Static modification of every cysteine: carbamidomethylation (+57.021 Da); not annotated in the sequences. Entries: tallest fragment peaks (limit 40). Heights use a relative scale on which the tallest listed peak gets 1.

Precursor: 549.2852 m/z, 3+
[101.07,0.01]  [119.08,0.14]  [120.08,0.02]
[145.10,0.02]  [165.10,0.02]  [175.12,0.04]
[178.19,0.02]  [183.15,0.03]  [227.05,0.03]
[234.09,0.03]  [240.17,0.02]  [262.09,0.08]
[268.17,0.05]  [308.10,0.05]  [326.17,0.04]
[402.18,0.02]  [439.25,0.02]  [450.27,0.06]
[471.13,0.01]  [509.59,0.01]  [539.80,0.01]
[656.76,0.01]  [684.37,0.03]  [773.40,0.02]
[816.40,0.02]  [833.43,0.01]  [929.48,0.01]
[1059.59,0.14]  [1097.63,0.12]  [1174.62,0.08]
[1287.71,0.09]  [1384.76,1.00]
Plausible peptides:
1. TCPLDLLMEEIRR	99%
Mods: only the fixed ones | Monoisotopic mass: 1644.8327 Da | Bond coverage: 6 of 12 | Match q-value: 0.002 | Neutral mass: 1644.834 Da | Order taken from the database: T1-C2, M8-R12
Assignments: y11 1384.76 | y8 1059.59 | y10 1287.71 | b2 262.09 | y9 1174.62 | int PLD 326.17 | y1 175.12 | a2 234.09 | y5-H2O 684.37 | int PLDL 439.25 | y6-NH3 816.40 | y6 833.43

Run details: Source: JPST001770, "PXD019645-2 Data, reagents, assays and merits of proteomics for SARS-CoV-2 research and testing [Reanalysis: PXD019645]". Digestion: trypsin. Acquisition was done on Orbitrap Fusion Lumos.